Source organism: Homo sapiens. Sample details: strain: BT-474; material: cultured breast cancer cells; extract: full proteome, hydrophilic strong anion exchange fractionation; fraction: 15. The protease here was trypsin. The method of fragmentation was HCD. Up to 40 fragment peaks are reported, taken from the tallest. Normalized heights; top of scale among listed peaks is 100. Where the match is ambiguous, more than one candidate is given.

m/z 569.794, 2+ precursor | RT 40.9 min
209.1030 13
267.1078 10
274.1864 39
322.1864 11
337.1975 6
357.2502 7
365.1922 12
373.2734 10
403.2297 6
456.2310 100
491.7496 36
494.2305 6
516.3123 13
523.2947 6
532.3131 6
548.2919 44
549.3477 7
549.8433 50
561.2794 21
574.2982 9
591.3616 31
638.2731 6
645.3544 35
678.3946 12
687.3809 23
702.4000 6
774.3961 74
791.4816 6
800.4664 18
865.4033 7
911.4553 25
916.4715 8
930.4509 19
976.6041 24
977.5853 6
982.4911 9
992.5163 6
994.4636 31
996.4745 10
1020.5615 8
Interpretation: (carb)-LAHEELEVR
Certainty: very strong, 99%
Molecular formula: C48H79N15O17 | Theoretical neutral mass: 1137.5778 Da | Explained intensity: 53% | Bond coverage: 7 of 8 | From protein: Unconventional myosin-Vb (MYO5B, Q9ULV0) | Position in protein: 1249-1257 | Taxon: Homo sapiens | Order not fixed by the main ion series: V8-R9
Fragment assignments: {"y2 +VR": 274.1864, "y3 +E": 403.2297, "y4 +L": 516.3123, "y5 +E": 645.3544, "y6 +E": 774.3961, "y7 +H": 911.4553, "y7²⁺": 456.2310, "y8 +A": 982.4911, "y8²⁺": 491.7496, "b3 +(carb)-LAH": 365.1922, "b4 +E": 494.2305, "b7 +ELE": 865.4033, "a3": 337.1975, "precursor-NH3²⁺": 561.2794, "internal AH": 209.1030, "internal HE": 267.1078}